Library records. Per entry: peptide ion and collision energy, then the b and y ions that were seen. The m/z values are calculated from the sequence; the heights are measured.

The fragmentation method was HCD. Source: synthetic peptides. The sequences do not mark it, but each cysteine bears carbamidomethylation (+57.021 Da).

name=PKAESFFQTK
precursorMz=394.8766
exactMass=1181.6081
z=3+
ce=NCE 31
# Product m/z	INTENSITY	ion
807.404	5	b7
757.388	4	y6
670.356	11	y5
660.335	28	b6
543.285	5	y9^2
523.287	100	y4
513.267	16	b5
426.235	7	b4
376.219	34	y3
335.682	5	y5^2
330.671	6	b6^2
297.192	8	b3
262.147	15	y4^2
257.137	6	b5^2
248.160	70	y2
226.155	24	b2
147.113	30	y1

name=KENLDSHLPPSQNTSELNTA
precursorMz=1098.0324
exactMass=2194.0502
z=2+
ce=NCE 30
# Product m/z	INTENSITY	ion
1258.591	46	y12
1161.538	3	y11
1053.509	8	b19^2
1034.526	5	b9
1002.985	12	b18^2
945.963	16	b17^2
937.474	100	b8
889.421	20	b16^2
824.390	17	b7
781.384	4	b14^2
687.331	2	b6
600.299	10	b5
485.272	2	b4
305.146	3	y3
191.103	2	y2

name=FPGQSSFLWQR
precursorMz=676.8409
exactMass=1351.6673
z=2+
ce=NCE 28
# Product m/z	INTENSITY	ion
1205.606	4	y10
1108.553	33	y9
1051.532	7	y8
923.473	30	y7
864.425	4	b8
836.441	15	y6
749.409	9	y5
603.307	100	y10^2
602.341	9	y4
517.241	4	b5
489.257	11	y3
430.208	9	b4
303.178	7	y2
302.150	4	b3
245.128	9	b2
175.119	7	y1

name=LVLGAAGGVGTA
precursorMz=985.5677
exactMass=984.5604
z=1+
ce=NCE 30
# Product m/z	INTENSITY	ion
773.415	20	y10
738.451	36	b9
660.331	22	y9
639.382	100	b8
582.361	25	b7
532.273	23	y7
525.340	54	b6
461.235	24	y6
454.302	35	b5
248.124	17	y3
213.160	35	b2

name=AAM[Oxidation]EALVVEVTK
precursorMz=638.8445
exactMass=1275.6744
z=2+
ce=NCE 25
# Product m/z	INTENSITY	ion
1134.608	9	y10
1029.529	2	b10
987.572	59	y9
930.460	4	b9
858.529	53	y8
801.417	7	b8
787.492	79	y7
702.349	16	b7
674.408	66	y6
603.326	14	y11^2
603.281	24	b6
575.340	45	y5
567.807	100	y10^2
490.197	38	b5
476.271	28	y4
419.159	24	b4
347.229	11	y3
290.117	27	b3
248.160	18	y2
147.113	6	y1
143.081	8	b2

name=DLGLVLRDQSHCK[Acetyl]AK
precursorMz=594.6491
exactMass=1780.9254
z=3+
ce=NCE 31
# Product m/z	INTENSITY	ion
1015.463	1	y8
882.504	1	b8
818.417	1	b14^2
782.899	1	b13^2
777.414	100	y13^2
772.377	1	y6
748.904	12	y12^2
692.362	31	y11^2
685.345	2	y5
642.828	14	y10^2
586.285	3	y9^2
548.286	4	y4
399.224	3	b4
388.255	2	y3
343.176	1	y5^2
286.140	12	b3
229.118	9	b2
147.113	1	y1

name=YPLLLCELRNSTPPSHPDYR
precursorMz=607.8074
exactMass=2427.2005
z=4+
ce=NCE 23
# Product m/z	INTENSITY	ion
755.720	25	y19^3
723.369	100	y18^3
697.682	50	b18^3
685.674	75	y17^3
647.979	75	y16^3
610.285	50	y15^3
550.262	50	y4
484.733	50	y8^2
338.182	50	y2
261.123	50	b2

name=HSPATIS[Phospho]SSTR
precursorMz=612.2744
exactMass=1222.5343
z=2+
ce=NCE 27
# Product m/z	INTENSITY	ion
1086.483	7	y10
999.451	61	y9
831.361	2	y7
730.313	2	y6
617.229	5	y5
543.745	6	y10^2
500.229	6	y9^2
393.188	2	b4
276.167	13	y2
225.098	100	b2
175.119	4	y1